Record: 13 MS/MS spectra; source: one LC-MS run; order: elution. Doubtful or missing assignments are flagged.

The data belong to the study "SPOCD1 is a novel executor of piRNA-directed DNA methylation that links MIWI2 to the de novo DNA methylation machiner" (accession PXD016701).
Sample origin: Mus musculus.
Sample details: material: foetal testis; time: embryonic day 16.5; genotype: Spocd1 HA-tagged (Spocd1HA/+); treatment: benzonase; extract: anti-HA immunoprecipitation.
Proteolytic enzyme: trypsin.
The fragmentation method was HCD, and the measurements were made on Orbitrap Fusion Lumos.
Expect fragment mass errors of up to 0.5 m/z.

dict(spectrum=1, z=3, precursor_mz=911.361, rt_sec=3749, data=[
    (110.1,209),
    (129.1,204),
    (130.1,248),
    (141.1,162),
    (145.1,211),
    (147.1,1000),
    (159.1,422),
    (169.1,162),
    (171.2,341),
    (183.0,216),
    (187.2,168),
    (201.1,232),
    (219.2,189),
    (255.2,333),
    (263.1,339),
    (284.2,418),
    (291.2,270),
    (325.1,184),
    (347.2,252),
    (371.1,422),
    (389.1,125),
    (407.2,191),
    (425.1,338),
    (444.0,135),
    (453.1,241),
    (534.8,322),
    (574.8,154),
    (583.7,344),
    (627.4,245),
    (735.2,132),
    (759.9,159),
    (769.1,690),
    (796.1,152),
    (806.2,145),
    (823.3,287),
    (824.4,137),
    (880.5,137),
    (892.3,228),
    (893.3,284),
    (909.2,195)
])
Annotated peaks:
ion	m/z
y_1+	147.1
y_2+	284.2
y_5+	735.2
y_7+	909.2
y_9++	583.7
y_10++	627.4
y_13++	769.1
b_4+	453.1
b_8+	823.3
y_1-H2O+	129.1
y_1-NH3+	130.1
y_13-H2O++	759.9
b_2-H2O+	169.1
a_4+	425.1
immonium H	110.1
immonium W	159.1
b_8+ M+1	824.4
First choice: GEEHPEGSSWVPADSPC[Carbamidomethyl]SSC[Carbamidomethyl]MC[Carbamidomethyl]HK isolated at M+1 (99%)
Formula: C110H163N33O41S4 | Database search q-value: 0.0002 | Source protein: Kielin/chordin-like protein (Kcp, Q3U492)

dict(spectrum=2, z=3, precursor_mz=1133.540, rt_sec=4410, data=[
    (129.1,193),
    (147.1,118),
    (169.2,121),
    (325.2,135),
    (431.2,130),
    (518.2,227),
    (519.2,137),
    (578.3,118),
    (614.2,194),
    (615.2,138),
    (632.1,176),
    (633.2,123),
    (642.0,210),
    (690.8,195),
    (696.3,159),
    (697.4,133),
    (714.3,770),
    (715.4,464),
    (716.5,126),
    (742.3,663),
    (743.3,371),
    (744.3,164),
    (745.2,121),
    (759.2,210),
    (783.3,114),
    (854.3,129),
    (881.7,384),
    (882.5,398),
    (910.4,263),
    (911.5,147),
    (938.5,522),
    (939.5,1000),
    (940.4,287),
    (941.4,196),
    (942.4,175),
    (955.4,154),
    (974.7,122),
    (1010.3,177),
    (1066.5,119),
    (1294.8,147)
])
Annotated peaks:
ion	m/z
y_3+	431.2
y_4+	518.2
y_6+	714.3
y_12++	690.8
b_5+	614.2
b_6+	742.3
b_8+	938.5
b_9+	1066.5
b_11++	632.1
b_16++	881.7
b_18++	974.7
b_19++	1010.3
y_6-H2O+	696.3
y_7-H3PO4+	783.3
a_8+	910.4
y_12-H3PO4++ or y_11++	642.0
y_8-H3PO4+ or y_24+++	854.3
y_6+ M+1	715.4
b_6+ M+1	743.3
First choice: LRQSEQPVKPVGPVMDDAAPEDSAS[Phospho]PVSQQR (85%); else LRQSEQPVKPVGPVMDDAAPEDS[Phospho]ASPVSQQR (10%)
Too few site-determining ions to place the modification firmly.
Formula: C139H229N42O53PS | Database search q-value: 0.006

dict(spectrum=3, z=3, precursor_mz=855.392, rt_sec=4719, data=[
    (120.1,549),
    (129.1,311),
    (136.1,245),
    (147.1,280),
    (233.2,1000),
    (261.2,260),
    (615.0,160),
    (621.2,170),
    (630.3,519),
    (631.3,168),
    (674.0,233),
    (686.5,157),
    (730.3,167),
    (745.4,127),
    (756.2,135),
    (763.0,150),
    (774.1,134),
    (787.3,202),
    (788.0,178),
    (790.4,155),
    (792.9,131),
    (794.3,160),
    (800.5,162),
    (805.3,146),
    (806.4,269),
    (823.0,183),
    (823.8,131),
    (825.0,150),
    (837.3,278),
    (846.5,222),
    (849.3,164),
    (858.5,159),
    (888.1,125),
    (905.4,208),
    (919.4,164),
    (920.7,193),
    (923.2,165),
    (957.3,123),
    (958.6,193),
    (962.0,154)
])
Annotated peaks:
ion	m/z
y_1+	147.1
y_7+	790.4
y_8+	919.4
y_15++	858.5
y_17++	958.6
b_2+	261.2
b_11++	686.5
b_13++	787.3
b_14++	823.0
b_16++	923.2
y_1-H2O+	129.1
b_5-H2O+	630.3
a_2+	233.2
y_21+++ or b_21+++	806.4
immonium F	120.1
b_5-H2O+ M+1	631.3
First choice: FIEEESLRDHDSDAEAC[Carbamidomethyl]LEAVK isolated at M+1 (90%)
Formula: C107H167N29O42S | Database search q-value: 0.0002 | Source protein: FERRY endosomal RAB5 effector complex subunit 3 (Ferry3, Q91YN0)

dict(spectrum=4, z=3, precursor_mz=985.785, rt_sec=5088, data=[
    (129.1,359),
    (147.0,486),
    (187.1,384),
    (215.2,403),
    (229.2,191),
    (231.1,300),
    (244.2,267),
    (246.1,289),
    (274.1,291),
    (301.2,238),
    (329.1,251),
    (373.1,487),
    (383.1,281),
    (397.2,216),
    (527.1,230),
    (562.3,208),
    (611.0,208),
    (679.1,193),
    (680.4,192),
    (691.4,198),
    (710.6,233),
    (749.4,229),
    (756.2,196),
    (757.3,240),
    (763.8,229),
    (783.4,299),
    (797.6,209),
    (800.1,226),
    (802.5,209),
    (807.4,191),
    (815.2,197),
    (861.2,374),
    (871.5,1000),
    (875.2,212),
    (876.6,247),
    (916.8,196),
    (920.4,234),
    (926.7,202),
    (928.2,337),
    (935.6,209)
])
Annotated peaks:
ion	m/z
y_1+	147.0
y_5+	562.3
y_6+	691.4
y_8+	920.4
y_16++	926.7
y_23+++	876.6
b_2+	215.2
y_1-H2O+	129.1
a_2+	187.1
First choice: DVIC[Carbamidomethyl]IDNDSASEELTEKDTQESQSLK isolated at M+1 (60%); else none of these (40%)

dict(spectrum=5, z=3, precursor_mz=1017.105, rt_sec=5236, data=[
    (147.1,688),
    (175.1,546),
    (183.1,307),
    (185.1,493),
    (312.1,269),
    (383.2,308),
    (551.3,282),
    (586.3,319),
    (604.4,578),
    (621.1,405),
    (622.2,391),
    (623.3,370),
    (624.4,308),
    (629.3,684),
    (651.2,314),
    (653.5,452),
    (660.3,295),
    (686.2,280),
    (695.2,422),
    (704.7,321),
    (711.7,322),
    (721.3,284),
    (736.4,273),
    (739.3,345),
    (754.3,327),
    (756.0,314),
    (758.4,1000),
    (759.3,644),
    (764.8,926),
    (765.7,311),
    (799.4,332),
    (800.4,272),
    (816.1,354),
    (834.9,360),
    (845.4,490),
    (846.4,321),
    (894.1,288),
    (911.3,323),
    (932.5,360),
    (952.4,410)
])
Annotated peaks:
ion	m/z
y_1+	175.1
y_4+	551.3
y_5+	622.2
y_5++	312.1
y_7+	911.3
y_16++	894.1
b_2+	185.1
b_14++	660.3
First choice: LALGTQTMTSSGLGTTPSDAC[Carbamidomethyl]SC[Carbamidomethyl]EAC[Carbamidomethyl]SER isolated at M+1 (90%)
Formula: C118H198N36O50S4 | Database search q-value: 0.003 | Source protein: Protein FAM193A (Fam193a, Q3UMC7)

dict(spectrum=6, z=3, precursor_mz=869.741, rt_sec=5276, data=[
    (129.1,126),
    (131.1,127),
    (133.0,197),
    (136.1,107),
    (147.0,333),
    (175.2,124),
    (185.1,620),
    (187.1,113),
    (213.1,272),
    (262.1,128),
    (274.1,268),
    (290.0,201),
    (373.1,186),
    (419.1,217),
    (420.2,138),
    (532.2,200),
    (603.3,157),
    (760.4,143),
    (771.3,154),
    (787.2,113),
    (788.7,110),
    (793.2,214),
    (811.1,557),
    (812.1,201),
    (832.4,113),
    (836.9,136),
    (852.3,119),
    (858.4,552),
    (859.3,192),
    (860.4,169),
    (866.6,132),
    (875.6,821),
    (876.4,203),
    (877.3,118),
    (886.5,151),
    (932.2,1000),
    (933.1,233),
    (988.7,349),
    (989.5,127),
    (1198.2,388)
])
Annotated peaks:
ion	m/z
y_1+	175.2
y_6+	771.3
y_7+	858.4
y_12++	760.4
y_13++	811.1
y_14++	875.6
y_15++	932.2
y_16++	988.7
b_2+	213.1
b_3+	373.1
b_3++	187.1
a_2+	185.1
a_5+	603.3
y_7+ M+1	859.3
First choice: VLC[Carbamidomethyl]EELLETC[Carbamidomethyl]RTEDSPLQEER isolated at M+1 (99%)
Formula: C106H176N30O42S2 | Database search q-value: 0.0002 | Source protein: Zinc finger FYVE domain-containing protein 26 (Zfyve26, Q5DU37)

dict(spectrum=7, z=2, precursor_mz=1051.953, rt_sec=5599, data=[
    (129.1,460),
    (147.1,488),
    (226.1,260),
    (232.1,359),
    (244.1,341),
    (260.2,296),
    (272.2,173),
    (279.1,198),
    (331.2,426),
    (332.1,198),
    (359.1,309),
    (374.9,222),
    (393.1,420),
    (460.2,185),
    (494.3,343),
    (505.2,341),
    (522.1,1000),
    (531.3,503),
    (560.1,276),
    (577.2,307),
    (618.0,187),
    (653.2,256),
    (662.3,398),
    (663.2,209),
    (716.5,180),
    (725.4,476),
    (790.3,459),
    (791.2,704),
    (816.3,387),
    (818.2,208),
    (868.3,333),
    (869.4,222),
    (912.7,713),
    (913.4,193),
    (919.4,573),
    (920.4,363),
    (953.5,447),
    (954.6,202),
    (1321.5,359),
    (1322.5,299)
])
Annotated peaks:
ion	m/z
y_2+	232.1
y_3+	331.2
y_4+	460.2
y_5+	531.3
y_6+	662.3
y_7+	790.3
y_8+	919.4
y_10++	618.0
y_11+	1321.5
y_12++	725.4
y_13++	791.2
y_15++	912.7
b_2+	279.1
b_3+	393.1
b_4+	522.1
b_5+	653.2
b_7+	868.3
y_12-H2O++	716.5
b_3-H2O+	374.9
b_4-NH3+	505.2
y_6+ M+1	663.2
b_7+ M+1	869.4
y_8+ M+1	920.4
y_11+ M+1	1322.5
First choice: YDNEMKSWEEQMAEVGR isolated at M+1 (99%)
Formula: C88H132N24O32S2 | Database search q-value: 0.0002 | Source protein: Transcription factor A, mitochondrial (Tfam, P40630)

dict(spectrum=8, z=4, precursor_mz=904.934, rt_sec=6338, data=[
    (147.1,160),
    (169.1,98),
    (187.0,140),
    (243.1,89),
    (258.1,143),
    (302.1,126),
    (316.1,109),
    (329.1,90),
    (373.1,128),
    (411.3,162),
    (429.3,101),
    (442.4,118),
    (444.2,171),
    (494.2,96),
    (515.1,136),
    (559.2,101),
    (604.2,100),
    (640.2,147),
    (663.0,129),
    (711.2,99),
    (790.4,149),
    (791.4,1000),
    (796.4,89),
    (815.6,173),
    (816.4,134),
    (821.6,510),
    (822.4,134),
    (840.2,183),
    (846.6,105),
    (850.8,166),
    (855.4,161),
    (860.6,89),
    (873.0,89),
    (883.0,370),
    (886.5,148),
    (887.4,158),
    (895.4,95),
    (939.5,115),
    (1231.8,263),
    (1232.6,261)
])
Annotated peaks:
ion	m/z
y_1+	147.1
y_5+	604.2
y_6+	790.4
y_11++	711.2
y_14++	846.6
y_21++	1231.8
y_21+++	821.6
b_2+	187.0
b_3+	302.1
b_4+	373.1
b_5+	444.2
b_6+	515.1
b_9+	796.4
y_7-NH3+	886.5
b_2-H2O+	169.1
First choice: ADDAAAPALETQPQGDEEDIASRYPTLWTEQVK isolated at M+1 (90%)
Formula: C156H239N41O58 | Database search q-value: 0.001 | Source protein: SPARC-related modular calcium-binding protein 2 (Smoc2, Q8CD91)

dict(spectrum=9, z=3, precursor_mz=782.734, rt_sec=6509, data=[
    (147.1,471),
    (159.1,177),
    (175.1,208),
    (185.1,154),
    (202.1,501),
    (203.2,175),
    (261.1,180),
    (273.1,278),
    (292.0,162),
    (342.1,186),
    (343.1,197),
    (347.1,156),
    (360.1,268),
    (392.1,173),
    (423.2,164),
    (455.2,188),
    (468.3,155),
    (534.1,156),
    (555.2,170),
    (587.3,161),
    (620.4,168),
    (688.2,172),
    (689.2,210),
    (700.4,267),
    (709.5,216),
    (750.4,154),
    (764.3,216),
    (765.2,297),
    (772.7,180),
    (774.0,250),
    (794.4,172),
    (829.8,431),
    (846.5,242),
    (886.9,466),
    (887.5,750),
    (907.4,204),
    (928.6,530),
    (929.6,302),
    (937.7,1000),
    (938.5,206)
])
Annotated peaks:
ion	m/z
y_1+	147.1
y_3+	347.1
y_13++	772.7
y_14++	829.8
y_15++	886.9
y_16++	937.7
b_2+	202.1
b_3+	273.1
b_4+	360.1
b_7+	688.2
b_13++	700.4
y_16-H2O++	928.6
b_2-NH3+	185.1
b_4-H2O+	342.1
b_4-NH3+	343.1
b_5-H2O+	455.2
First choice: SNASLTNN[Deamidated]QNLIQSLREDLSK (30%); else SNASLTNNQN[Deamidated]LIQSLREDLSK (25%); else SNASLTN[Deamidated]NQNLIQSLREDLSK (20%); else SNASLTNNQNLIQ[Deamidated]SLREDLSK (5%); else none of these (20%)
Too few site-determining ions to place the modification firmly.

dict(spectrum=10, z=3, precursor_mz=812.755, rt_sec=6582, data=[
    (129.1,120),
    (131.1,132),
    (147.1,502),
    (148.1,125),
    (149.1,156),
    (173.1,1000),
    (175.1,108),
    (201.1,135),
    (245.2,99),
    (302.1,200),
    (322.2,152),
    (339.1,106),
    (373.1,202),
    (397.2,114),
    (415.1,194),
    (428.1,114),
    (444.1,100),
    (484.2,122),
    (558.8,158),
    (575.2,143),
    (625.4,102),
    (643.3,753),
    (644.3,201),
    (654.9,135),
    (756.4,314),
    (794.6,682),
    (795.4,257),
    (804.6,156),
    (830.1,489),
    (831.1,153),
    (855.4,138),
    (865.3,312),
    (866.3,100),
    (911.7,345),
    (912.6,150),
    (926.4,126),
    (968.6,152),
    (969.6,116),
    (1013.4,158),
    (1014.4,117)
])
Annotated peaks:
ion	m/z
y_1+	175.1
y_5++	245.2
y_7+	643.3
y_7++	322.2
y_8+	756.4
y_9+	855.4
y_10+	926.4
y_11+	1013.4
y_13++	625.4
y_16++	794.6
y_17++	830.1
y_18++	911.7
b_2+	201.1
b_4+	373.1
y_4-NH3+	415.1
b_5-H2O+	484.2
a_2+	173.1
y_7+ M+1	644.3
y_11+ M+1	1014.4
First choice: SIN[Deamidated]GELYAPLQHVSAVLPGGAADR (40%); else none of these (60%)

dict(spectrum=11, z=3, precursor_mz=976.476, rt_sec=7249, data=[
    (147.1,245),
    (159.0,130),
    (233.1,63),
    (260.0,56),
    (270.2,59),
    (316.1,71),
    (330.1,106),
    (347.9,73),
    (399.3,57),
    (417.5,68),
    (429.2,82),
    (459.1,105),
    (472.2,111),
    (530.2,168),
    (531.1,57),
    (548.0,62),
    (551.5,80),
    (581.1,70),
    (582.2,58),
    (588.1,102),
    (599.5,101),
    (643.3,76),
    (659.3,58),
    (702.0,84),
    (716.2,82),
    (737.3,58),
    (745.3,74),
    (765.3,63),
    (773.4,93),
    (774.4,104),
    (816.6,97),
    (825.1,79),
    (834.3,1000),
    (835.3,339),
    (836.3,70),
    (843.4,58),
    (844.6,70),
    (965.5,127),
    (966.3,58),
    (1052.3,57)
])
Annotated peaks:
ion	m/z
y_6+	737.3
y_7+	834.3
y_8+	965.5
y_9+	1052.3
b_7+	745.3
b_10++	551.5
b_15++	825.1
b_8-NH3+	843.4
b_14-H2O++	765.3
b_13-H2O++ or b_13-NH3++	716.2
b_14++ or y_14-H2O++	774.4
y_7+ M+1	835.3
y_8+ M+1	966.3
First choice: LSTESVQDQLPYSVTLISMPATTEC[Carbamidomethyl]R isolated at M+1 (60%); else none of these (40%)

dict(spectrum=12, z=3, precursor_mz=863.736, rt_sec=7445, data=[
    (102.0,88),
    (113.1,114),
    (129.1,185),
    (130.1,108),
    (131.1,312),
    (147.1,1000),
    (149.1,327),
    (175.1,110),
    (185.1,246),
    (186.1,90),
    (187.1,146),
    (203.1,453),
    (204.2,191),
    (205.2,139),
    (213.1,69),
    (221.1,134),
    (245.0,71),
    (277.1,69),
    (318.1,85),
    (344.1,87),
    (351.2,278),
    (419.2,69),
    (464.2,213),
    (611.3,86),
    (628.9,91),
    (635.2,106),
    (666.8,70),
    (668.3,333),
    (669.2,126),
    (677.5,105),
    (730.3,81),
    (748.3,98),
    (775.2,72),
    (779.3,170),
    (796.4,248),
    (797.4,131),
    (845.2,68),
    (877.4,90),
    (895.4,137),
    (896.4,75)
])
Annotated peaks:
ion	m/z
y_1+	147.1
y_3+	351.2
y_4+	464.2
y_5+	611.3
y_6+	668.3
y_7+	796.4
y_8+	895.4
b_2+	203.1
b_4+	419.2
b_6+	635.2
b_6++	318.1
b_7+	748.3
b_8+	877.4
y_1-H2O+	129.1
y_2-NH3+	187.1
y_7-NH3+	779.3
b_2-H2O+	185.1
b_7-H2O+	730.3
b_12-H2O++	666.8
a_2+	175.1
y_6+ M+1	669.2
y_7+ M+1	797.4
y_8+ M+1	896.4
First choice: TTTDTDIENETEVDEVQGFLFGK isolated at M+1 (99%)
Formula: C111H170N26O45 | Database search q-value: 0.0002 | Source protein: UDP-glucose:glycoprotein glucosyltransferase 1 (Uggt2, E9Q4X2)

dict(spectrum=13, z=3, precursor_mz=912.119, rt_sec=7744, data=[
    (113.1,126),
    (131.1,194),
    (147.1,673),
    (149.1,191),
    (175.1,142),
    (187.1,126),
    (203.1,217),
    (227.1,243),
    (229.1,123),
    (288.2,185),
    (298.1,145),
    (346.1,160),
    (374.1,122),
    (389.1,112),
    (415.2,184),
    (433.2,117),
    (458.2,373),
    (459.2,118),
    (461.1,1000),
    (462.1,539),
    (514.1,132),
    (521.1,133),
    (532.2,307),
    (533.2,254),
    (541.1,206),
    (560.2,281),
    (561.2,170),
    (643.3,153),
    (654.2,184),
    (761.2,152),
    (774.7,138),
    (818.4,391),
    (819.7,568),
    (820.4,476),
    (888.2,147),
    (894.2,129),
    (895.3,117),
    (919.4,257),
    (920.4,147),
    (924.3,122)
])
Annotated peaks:
ion	m/z
y_1+	175.1
y_2+	288.2
y_4+	458.2
y_8+	818.4
y_9+	919.4
y_14++	774.7
b_8+	888.2
y_7+ or a_7+	761.2
y_4+ M+1	459.2
y_9+ M+1	920.4
First choice: AESIDC[Carbamidomethyl]IVPVTENLLC[Carbamidomethyl]TGSTDGIIR isolated at M+1 (90%)
Formula: C114H193N31O42S2 | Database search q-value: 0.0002 | Source protein: WD repeat-containing protein 55 (Wdr55, Q9CX97)